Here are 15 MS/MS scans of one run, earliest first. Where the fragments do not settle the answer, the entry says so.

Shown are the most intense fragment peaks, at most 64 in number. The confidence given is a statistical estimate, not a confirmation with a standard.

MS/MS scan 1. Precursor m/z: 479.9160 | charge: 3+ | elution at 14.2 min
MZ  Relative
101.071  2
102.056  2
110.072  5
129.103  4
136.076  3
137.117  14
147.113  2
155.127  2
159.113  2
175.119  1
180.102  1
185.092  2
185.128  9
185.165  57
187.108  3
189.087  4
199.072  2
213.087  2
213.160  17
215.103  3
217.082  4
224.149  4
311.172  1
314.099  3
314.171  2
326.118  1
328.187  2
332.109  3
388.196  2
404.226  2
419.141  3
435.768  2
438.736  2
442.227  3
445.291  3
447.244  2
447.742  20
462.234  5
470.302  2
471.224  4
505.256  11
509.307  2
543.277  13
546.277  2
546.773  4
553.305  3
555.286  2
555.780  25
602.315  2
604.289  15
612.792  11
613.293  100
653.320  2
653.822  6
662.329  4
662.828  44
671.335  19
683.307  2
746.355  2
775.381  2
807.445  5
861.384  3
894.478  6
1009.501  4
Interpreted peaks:
185.128 y1+ +R(+10.01)
314.171 y2+ +E
442.227 y3+ +Q
543.277 y4+ +T
671.335 y5+ +Q
807.445 y6+ +K(+8.01)
404.226 y6++
894.478 y7+ +S
447.742 y7++
1009.501 y8+ +D
505.256 y8++
555.780 y9++ +T
613.293 y10++ +D
662.828 y11++ +V
213.160 b2+ +IV
328.187 b3+ +D
653.320 y5-H2O+
438.736 y7-H2O++
546.773 y9-H2O++
604.289 y10-H2O++
653.822 y11-H2O++
185.165 a2+
187.108 VD-CO internal
189.087 DT-CO internal
199.072 DT-H2O internal
215.103 VD internal
217.082 DT internal
224.149 SK(+8.01) internal
314.099 DTD-H2O internal
332.109 DTD internal
419.141 DTDS internal
101.071 imm. Q
102.056 imm. E
Sequence: IVDTDSK(+8.01)QTQER(+10.01)
P(correct): 99%
Elemental formula: C45[13C]12H98N12[15N]6O24; Precursor mass error: +2.5 ppm; Backbone bonds with an ion: 11 of 11; Precursor neutral mass: 1436.726 Da

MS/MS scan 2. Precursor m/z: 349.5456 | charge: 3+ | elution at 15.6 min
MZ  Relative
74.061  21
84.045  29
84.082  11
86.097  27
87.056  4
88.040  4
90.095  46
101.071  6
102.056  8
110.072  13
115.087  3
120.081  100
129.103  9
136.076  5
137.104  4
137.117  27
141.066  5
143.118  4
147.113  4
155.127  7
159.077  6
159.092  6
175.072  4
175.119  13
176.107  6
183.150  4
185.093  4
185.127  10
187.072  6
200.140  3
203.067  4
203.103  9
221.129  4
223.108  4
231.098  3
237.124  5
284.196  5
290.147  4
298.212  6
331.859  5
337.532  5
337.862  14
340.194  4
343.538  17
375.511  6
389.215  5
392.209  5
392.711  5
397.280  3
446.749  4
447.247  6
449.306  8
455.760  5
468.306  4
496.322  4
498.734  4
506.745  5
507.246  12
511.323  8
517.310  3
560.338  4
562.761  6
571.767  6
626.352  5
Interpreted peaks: no ion series assigned
Sequence: no reliable match
Precursor neutral mass: 1045.615 Da

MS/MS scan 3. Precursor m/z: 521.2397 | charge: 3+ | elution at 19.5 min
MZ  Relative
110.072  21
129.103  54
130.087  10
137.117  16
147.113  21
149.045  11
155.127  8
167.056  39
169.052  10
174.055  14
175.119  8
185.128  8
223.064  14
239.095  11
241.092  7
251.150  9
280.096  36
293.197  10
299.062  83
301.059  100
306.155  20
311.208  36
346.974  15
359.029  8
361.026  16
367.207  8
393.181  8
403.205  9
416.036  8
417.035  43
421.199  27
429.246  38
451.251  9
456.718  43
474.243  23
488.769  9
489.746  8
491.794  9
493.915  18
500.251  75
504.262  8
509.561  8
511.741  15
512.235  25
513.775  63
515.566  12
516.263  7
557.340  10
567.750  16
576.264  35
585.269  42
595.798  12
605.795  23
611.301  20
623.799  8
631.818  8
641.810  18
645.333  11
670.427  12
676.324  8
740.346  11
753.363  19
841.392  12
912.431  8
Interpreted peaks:
175.119 y1+ +R
403.205 y3+ +NN
474.243 y4+ +A
611.301 y5+ +H
306.155 y5++
740.346 y6+ +E
841.392 y7+ +T
421.199 y7++
912.431 y8+ +A
456.718 y8++
585.269 y10++ +EQ
641.810 y11++ +I
280.096 b2+ +KC(+47.98)
393.181 b3+ +I
511.741 y9-H2O++
512.235 y9-NH3++
576.264 y10-H2O++
515.566 prec-NH3+++
110.072 imm. H
Sequence: KC(+47.98)IEQATEHANNR
P(correct): 75%
Alternative assignments: something unlisted - 25%
Precursor neutral mass: 1560.697 Da

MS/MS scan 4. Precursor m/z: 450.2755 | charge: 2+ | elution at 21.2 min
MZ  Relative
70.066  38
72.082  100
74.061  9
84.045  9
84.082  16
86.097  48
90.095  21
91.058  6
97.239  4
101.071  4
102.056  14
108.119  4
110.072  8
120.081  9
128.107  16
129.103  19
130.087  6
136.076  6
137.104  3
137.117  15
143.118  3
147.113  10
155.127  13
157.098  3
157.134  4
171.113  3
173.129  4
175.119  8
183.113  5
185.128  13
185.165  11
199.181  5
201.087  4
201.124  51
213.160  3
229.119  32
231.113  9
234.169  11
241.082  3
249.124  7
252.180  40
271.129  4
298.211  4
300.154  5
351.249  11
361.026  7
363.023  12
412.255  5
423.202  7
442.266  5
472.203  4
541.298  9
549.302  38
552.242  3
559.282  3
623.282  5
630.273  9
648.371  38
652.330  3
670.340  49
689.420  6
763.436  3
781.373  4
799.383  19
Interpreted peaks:
155.127 y1+ +K(+8.01)
252.180 y2+ +P
351.249 y3+ +V
171.113 b2+ +AV
549.302 b5+ +R(+10.01)PD
648.371 b6+ +V
137.117 y1-H2O+
234.169 y2-H2O+
143.118 a2+
70.066 imm. P
72.082 imm. V
Sequence: AVR(+10.01)PDVPK(+8.01)
P(correct): 95%
Elemental formula: C27[13C]12H68N6[15N]6O11; Precursor mass error: +1.0 ppm; Backbone bonds with an ion: 4 of 7; Taxon: Drosophila melanogaster; Precursor neutral mass: 898.536 Da

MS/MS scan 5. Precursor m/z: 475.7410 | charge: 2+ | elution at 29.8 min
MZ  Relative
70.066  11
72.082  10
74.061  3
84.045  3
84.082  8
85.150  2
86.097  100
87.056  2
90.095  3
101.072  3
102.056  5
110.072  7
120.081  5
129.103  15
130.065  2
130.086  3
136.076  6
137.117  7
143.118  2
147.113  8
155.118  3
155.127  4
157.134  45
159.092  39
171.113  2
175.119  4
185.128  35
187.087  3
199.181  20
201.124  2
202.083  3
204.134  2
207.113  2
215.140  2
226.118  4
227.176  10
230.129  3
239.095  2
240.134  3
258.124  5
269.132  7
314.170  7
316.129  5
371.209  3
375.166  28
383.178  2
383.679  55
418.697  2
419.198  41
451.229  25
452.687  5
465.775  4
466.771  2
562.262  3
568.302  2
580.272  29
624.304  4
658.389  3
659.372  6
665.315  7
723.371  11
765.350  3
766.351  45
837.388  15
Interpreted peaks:
314.170 y2+ +ER(+10.01)
451.229 y3+ +H
580.272 y4+ +E
837.388 y6+ +AW
419.198 y6++
185.128 b2+ +LA
371.209 b3+ +W
766.351 b6+ +EHE
383.679 b6++
562.262 y4-H2O+
375.166 y5-NH3++
157.134 a2+
230.129 AW-CO internal
258.124 AW internal
316.129 WE internal
84.045 imm. E-H2O
86.097 imm. L/I
102.056 imm. E
110.072 imm. H
159.092 imm. W
Sequence: LAWEHER(+10.01)
P(correct): 99%
Elemental formula: C36[13C]6H61N9[15N]4O12; Precursor mass error: +3.1 ppm; Backbone bonds with an ion: 6 of 6; Precursor neutral mass: 949.467 Da

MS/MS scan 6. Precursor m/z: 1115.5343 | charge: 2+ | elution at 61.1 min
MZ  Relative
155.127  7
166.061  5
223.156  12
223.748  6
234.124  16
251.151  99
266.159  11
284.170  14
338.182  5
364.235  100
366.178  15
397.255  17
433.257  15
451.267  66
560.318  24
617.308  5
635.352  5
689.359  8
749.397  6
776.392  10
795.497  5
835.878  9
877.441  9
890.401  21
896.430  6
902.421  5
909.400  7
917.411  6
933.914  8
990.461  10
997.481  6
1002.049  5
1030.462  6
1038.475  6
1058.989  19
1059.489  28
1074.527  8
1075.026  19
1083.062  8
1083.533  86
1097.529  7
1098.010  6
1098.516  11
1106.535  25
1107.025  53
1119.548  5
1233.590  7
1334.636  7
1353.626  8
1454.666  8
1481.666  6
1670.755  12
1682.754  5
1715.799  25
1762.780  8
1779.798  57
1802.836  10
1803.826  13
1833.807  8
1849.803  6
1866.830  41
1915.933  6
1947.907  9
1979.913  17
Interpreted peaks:
155.127 y1+ +K(+8.01)
284.170 y2+ +E
397.255 y3+ +L
560.318 y4+ +Y
689.359 y5+ +E
776.392 y6+ +S
877.441 y7+ +T
1119.548 y9+ +QN
1233.590 y10+ +N
1334.636 y11+ +T
1481.666 y12+ +M(+15.99)
1682.754 y14+ +SN
1779.798 y15+ +P
890.401 y15++
1866.830 y16+ +S
933.914 y16++
1979.913 y17+ +I
990.461 y17++
1058.989 y18++ +H
251.151 b2+ +LH
364.235 b3+ +I
451.267 b4+ +S
635.352 b6+ +PS
749.397 b7+ +N
896.430 b8+ +M(+15.99)
997.481 b9+ +T
1353.626 b12+ +NQN
1454.666 b13+ +T
1670.755 b15+ +SE
835.878 b15++
1833.807 b16+ +Y
917.411 b16++
1038.475 b18++ +LE
266.159 y2-H2O+
1715.799 y15-CH4SO+
1762.780 y15-NH3+
1802.836 y16-CH4SO+
1849.803 y16-NH3+
433.257 b4-H2O+
223.156 a2+
1083.533 prec-CH4SO++
1106.535 prec-H2O++
1107.025 prec-NH3++
338.182 HIS internal
1059.489 y18++ M+1
1803.826 y16-CH4SO+ M+1
Sequence: LHISPSNM(+15.99)TNQNTSEYLEK(+8.01)
P(correct): 99%
Elemental formula: C87[13C]6H148N24[15N]2O35S; Precursor mass error: +3.5 ppm; Backbone bonds with an ion: 17 of 18; Precursor neutral mass: 2229.054 Da

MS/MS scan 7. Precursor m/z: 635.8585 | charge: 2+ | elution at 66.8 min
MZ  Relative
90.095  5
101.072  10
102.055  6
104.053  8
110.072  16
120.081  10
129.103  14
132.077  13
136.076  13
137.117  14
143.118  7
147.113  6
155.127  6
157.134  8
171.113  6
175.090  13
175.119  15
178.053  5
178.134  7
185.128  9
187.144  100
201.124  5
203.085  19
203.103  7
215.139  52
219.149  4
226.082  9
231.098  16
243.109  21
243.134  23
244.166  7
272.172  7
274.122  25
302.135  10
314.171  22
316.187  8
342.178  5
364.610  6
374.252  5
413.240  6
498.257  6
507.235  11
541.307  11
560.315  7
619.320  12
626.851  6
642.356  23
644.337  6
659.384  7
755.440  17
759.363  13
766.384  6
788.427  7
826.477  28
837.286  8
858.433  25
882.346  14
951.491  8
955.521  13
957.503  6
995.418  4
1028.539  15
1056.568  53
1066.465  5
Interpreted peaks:
155.127 y1+ +K(+8.01)
541.307 y5+
642.356 y6+ +T
755.440 y7+ +I
826.477 y8+ +A
955.521 y9+ +E
1056.568 y10+ +T
215.139 b2+ +TI
316.187 b3+ +T
137.117 y1-H2O+
498.257 b5-H2O+
187.144 a2+
626.851 prec-H2O++
302.135 TEA internal
314.171 EAI internal
102.055 imm. E
Sequence: TITEAITGETVK(+8.01)
P(correct): 90%
Elemental formula: C48[13C]6H95N11[15N]2O21; Precursor mass error: +9.2 ppm; Backbone bonds with an ion: 7 of 11; Precursor neutral mass: 1269.702 Da

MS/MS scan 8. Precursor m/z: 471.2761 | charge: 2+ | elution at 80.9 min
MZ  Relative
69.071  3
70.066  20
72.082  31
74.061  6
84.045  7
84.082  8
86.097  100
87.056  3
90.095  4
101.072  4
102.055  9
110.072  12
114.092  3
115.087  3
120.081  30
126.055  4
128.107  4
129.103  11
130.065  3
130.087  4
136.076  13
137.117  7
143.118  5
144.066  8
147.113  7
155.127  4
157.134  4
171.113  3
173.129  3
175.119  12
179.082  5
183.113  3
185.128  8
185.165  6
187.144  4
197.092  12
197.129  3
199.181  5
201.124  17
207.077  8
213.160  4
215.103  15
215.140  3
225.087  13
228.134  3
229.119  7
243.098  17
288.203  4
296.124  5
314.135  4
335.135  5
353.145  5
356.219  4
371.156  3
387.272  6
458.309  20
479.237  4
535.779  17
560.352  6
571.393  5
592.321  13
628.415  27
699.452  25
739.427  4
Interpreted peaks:
175.119 y1+ +R
288.203 y2+ +I
387.272 y3+ +V
458.309 y4+ +A
571.393 y5+ +L
628.415 y6+ +G
699.452 y7+ +A
243.098 b2+ +(+42.01)-EA
314.135 b3+ +A
371.156 b4+ +G
225.087 b2-H2O+
296.124 b3-H2O+
353.145 b4-H2O+
144.066 a1+
215.103 a2+
143.118 GL-CO internal
157.134 LA-CO internal
171.113 GL internal
185.128 LA internal
185.165 VI-CO internal
213.160 VI internal
72.082 imm. V
84.045 imm. E-H2O
86.097 imm. L/I
102.055 imm. E
Sequence: (+42.01)-EAAGLAVIR
P(correct): 55%
Alternative assignments: something unlisted - 45%
Precursor neutral mass: 940.538 Da

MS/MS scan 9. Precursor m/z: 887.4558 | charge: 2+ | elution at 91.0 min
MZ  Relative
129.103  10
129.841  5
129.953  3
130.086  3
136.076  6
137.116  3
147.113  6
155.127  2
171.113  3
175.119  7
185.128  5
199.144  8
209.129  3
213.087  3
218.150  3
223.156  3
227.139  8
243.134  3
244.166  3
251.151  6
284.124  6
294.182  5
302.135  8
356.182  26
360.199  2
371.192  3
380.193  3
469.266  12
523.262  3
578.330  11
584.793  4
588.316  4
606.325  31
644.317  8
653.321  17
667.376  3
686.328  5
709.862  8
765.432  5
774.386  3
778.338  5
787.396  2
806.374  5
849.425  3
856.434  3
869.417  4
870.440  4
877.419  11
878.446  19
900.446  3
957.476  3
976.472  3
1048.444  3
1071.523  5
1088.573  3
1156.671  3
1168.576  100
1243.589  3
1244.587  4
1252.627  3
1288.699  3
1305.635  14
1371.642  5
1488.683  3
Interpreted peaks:
175.119 y1+ +R
360.199 y3+ +AN
523.262 y4+ +Y
686.328 y5+ +Y
870.440 y7+ +AI
957.476 y8+ +S
1071.523 y9+ +N
1168.576 y10+ +P
584.793 y10++
1305.635 y11+ +H
653.321 y11++
709.862 y12++ +L
774.386 y13++ +E
227.139 b2+ +(+42.01)-AI
356.182 b3+ +E
469.266 b4+ +L
606.325 b5+ +H
1088.573 b10+
644.317 y11-H2O++
209.129 b2-H2O+
588.316 b5-H2O+
199.144 a2+
578.330 a5+
878.446 prec-H2O++
185.128 AI internal
223.156 LH-CO internal
243.134 IE internal
251.151 LH internal
380.193 ELH internal
136.076 imm. Y
Sequence: (+42.01)-AIELHPNSAIYYANR
P(correct): 85%
Alternative assignments: something unlisted - 15%
Elemental formula: C80H120N22O24; Precursor mass error: +7.0 ppm; Backbone bonds with an ion: 11 of 14; Taxon: Drosophila melanogaster; Precursor neutral mass: 1772.897 Da

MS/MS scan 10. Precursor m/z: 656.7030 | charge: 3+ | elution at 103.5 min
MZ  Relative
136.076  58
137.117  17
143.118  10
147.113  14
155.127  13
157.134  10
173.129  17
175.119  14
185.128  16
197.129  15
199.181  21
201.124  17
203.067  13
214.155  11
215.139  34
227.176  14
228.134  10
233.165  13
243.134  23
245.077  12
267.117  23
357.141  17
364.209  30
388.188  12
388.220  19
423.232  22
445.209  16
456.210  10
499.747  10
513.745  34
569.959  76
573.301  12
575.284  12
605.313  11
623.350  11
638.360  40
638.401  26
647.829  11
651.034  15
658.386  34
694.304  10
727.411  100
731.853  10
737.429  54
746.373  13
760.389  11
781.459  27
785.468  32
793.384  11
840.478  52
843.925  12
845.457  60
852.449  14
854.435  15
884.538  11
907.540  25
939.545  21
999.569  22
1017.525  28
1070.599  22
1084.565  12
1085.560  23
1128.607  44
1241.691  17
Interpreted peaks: no ion series assigned
Sequence: no confident match
Precursor neutral mass: 1967.087 Da

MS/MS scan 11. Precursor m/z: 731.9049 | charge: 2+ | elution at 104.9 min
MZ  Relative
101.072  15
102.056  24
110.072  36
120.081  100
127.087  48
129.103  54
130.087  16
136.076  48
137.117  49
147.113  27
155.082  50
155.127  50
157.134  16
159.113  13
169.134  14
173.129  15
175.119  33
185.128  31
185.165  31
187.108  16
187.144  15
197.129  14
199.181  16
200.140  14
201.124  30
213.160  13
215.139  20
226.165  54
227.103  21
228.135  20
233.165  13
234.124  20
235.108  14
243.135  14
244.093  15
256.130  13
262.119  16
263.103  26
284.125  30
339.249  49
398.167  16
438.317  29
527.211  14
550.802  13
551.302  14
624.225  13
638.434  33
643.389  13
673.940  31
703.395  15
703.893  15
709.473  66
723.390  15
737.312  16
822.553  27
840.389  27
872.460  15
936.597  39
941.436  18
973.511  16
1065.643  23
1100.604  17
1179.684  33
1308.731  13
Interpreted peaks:
155.127 y1+ +K(+8.01)
226.165 y2+ +A
339.249 y3+ +L
438.317 y4+ +V
638.434 y6+ +SI
709.473 y7+ +A
822.553 y8+ +L
936.597 y9+ +N
1065.643 y10+ +E
1179.684 y11+ +N
1308.731 y12+ +E
703.395 y13++ +P
155.082 b2+ +GP
284.125 b3+ +E
398.167 b4+ +N
527.211 b5+ +E
137.117 y1-H2O+
624.225 b6-NH3+
737.312 b7-NH3+
127.087 a2+
256.130 a3+
723.390 prec-NH3++
102.056 imm. E
703.893 y13++ M+1
Sequence: GPENENLASIVLAK(+8.01)
P(correct): 99%
Elemental formula: C57[13C]6H107N15[15N]2O22; Precursor mass error: +2.3 ppm; Backbone bonds with an ion: 12 of 13; Precursor neutral mass: 1461.795 Da

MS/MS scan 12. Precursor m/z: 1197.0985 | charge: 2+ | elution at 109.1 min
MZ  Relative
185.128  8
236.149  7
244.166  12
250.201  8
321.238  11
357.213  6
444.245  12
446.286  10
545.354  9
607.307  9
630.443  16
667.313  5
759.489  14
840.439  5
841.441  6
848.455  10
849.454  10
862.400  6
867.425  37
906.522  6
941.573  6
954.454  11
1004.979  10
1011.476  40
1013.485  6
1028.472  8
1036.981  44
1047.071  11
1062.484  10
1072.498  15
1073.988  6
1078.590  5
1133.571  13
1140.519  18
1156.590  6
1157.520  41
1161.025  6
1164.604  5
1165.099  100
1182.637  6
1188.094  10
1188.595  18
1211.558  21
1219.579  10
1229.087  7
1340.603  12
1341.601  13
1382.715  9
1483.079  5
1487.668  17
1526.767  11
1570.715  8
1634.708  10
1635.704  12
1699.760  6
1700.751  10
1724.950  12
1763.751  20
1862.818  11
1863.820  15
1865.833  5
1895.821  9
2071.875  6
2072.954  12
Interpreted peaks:
185.128 y1+ +R(+10.01)
357.213 y3+ +TA
444.245 y4+ +S
607.307 y5+ +Y
867.425 y7+ +PY
954.454 y8+ +S
1011.476 y9+ +G
1140.519 y10+ +E
1211.558 y11+ +A
1340.603 y12+ +E
1487.668 y13+ +F
1634.708 y14+ +M(+15.99)
1763.751 y15+ +E
1862.818 y16+ +V
2072.954 y18+ +PI
1036.981 y18++
1072.498 y19++ +A
250.201 b2+ +LK(+8.01)
321.238 b3+ +A
630.443 b6+ +PIV
759.489 b7+ +E
906.522 b8+ +M(+15.99)
1182.637 b10+ +FE
1382.715 b12+ +AE
1526.767 b14+ +GS
1570.715 y14-CH4SO+
1699.760 y15-CH4SO+
1004.979 y18-CH4SO++
1028.472 y18-NH3++
1165.099 prec-CH4SO++
1188.094 prec-H2O++
1188.595 prec-H2O++ M+1
1341.601 y12+ M+1
1635.704 y14+ M+1
1700.751 y15-CH4SO+ M+1
1863.820 y16+ M+1
Sequence: LK(+8.01)APIVEM(+15.99)FEAEGSPYYSTAR(+10.01)
P(correct): 99%
Elemental formula: C95[13C]12H163N19[15N]6O34S; Precursor mass error: +3.5 ppm; Backbone bonds with an ion: 16 of 20; Taxon: Drosophila melanogaster; Precursor neutral mass: 2392.182 Da

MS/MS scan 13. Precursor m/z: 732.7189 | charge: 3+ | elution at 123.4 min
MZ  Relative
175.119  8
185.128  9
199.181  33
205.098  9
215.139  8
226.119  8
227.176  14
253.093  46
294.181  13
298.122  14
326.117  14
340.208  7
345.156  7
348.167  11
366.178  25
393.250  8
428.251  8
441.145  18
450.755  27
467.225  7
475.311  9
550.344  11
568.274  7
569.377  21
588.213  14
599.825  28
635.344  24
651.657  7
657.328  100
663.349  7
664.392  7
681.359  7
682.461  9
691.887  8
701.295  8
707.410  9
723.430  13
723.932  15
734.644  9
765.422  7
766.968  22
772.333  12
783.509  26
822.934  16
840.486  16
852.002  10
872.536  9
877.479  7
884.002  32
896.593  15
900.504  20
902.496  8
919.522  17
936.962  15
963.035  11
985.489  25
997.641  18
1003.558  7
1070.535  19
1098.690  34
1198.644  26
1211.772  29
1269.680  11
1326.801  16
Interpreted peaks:
340.208 y4+
550.344 y6+ +PI
664.392 y7+ +N
902.496 y9+ +TH
1198.644 y12+ +PAQ
599.825 y12++
1269.680 y13+ +A
635.344 y13++
691.887 y14++ +I
765.422 y15++ +F
822.934 y16++ +D
936.962 y17++ +C(+125.05)
985.489 y18++ +P
657.328 y18+++
227.176 b2+ +LI
199.181 a2+
441.145 PC(+125.05)D internal
588.213 PC(+125.05)DF internal
701.295 PC(+125.05)DFI internal
772.333 PC(+125.05)DFIA internal
Sequence: LIPC(+125.05)DFIAPAQTHNPIAGGK(+8.01)
P(correct): 99%
Elemental formula: C93[13C]6H154N24[15N]2O28S; Precursor mass error: +2.7 ppm; Backbone bonds with an ion: 11 of 19; Taxon: Drosophila melanogaster; Precursor neutral mass: 2195.135 Da

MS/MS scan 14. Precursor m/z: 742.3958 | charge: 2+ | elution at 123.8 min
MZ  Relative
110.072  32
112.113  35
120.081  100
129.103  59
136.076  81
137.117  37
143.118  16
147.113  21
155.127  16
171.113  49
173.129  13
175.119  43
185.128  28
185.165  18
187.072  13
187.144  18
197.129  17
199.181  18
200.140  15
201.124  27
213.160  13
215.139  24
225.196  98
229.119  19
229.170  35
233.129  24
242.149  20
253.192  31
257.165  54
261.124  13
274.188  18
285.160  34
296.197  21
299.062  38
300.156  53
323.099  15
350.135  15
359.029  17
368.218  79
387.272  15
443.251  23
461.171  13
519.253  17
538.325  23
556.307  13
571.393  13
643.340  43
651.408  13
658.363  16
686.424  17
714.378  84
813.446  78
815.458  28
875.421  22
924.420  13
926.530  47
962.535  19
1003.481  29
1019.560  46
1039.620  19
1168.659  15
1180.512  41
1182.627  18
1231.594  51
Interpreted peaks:
175.119 y1+ +R
519.253 y5+
875.421 y8+ +DQI
1003.481 y9+ +Q
1231.594 y11+ +DI
253.192 b2+ +(+26.02)-LI
368.218 b3+ +D
112.113 a1+
225.196 a2+
Sequence: (+26.02)-LIDIQDQIASGER
P(correct): 85%
Alternative assignments: something unlisted - 15%
Precursor mass error: +6.2 ppm; Backbone bonds with an ion: 6 of 12; Taxon: Drosophila melanogaster; Precursor neutral mass: 1482.777 Da

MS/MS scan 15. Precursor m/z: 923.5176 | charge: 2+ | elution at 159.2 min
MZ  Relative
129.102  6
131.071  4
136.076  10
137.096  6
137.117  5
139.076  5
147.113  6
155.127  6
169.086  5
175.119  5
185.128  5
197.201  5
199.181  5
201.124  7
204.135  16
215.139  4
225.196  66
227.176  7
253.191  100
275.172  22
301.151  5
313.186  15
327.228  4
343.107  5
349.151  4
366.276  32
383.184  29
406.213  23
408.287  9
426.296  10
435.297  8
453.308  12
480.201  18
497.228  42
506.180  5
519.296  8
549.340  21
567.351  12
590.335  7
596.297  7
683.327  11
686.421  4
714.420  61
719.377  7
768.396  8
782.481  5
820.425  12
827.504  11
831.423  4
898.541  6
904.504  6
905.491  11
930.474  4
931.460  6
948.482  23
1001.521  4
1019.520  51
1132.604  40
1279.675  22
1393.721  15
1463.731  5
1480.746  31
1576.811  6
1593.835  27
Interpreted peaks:
147.113 y1+ +K
204.135 y2+ +G
275.172 y3+ +A
406.213 y4+ +M
519.296 y5+ +L
590.335 y6+ +A
719.377 y7+ +E
820.425 y8+ +T
948.482 y9+ +Q
1019.520 y10+ +A
1132.604 y11+ +L
1279.675 y12+ +F
1393.721 y13+ +N
1480.746 y14+ +S
1593.835 y15+ +L
253.191 b2+ +(+26.02)-IL
366.276 b3+ +L
453.308 b4+ +S
567.351 b5+ +N
714.420 b6+ +F
827.504 b7+ +L
898.541 b8+ +A
129.102 y1-H2O+
930.474 y9-H2O+
931.460 y9-NH3+
1463.731 y14-NH3+
1576.811 y15-NH3+
435.297 b4-H2O+
549.340 b5-H2O+
225.196 a2+
686.421 a6+
185.128 LA internal
199.181 LL-CO internal
201.124 LS internal
227.176 LL internal
301.151 AQT internal
313.186 LAQ internal
349.151 SNF internal
Sequence: (+26.02)-ILLSNFLAQTEALMAGK
P(correct): 85%
Alternative assignments: something unlisted - 15%
Precursor mass error: +7.4 ppm; Backbone bonds with an ion: 15 of 16; Taxon: Drosophila melanogaster; Precursor neutral mass: 1845.021 Da

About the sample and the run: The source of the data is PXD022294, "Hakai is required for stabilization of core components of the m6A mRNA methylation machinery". organism=Drosophila melanogaster. Sample conditions: strain: S2R+; material: cells; silac mix: Hakai knockdown (heavy) vs lacZ control knockdown (light), forward. Digest: trypsin. For these measurements the instrument was Q Exactive Plus and fragmentation was done by HCD.